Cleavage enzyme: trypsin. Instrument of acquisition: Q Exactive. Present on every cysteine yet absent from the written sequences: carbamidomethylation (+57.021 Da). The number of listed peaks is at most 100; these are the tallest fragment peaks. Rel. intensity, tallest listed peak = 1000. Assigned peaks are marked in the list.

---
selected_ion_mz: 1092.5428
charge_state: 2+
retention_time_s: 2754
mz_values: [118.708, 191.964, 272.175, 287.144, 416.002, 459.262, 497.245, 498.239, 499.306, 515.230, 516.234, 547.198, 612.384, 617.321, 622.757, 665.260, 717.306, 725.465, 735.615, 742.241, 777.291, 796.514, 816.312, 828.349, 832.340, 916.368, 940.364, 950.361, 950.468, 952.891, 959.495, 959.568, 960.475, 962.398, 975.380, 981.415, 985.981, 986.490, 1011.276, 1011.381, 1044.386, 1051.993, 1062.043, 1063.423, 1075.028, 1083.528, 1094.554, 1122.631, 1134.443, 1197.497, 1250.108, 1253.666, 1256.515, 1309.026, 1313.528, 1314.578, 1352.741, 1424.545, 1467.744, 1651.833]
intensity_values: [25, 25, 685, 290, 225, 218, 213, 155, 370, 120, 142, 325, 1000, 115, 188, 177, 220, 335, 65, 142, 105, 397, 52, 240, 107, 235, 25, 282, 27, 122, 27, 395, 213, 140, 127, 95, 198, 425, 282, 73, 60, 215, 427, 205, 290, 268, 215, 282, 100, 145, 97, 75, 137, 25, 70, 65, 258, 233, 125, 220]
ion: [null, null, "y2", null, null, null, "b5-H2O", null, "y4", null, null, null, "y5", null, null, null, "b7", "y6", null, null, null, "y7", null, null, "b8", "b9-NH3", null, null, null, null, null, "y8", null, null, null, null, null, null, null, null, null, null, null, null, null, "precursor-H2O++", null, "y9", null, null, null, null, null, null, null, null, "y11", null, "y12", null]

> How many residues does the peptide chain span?
A total of 19 residues.

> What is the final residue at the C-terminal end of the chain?
R, arginine.

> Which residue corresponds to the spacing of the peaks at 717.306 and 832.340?
Here the gap is 115.034, a match for aspartate (D) with its residue mass of 115.027.

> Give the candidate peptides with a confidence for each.
DVATQSDDTEYYAILNIPR
Est. probability: 90%

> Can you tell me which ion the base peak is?
That's y5 at m/z 612.384, in other words the last 5 residues (LNIPR), charge 1+.

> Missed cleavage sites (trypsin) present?
Zero.

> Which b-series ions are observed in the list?
b7 and b8.

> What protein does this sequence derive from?
J domain-containing protein (CHLRE_06g308150v5, A0A2K3DRH3), residues 5 to 23.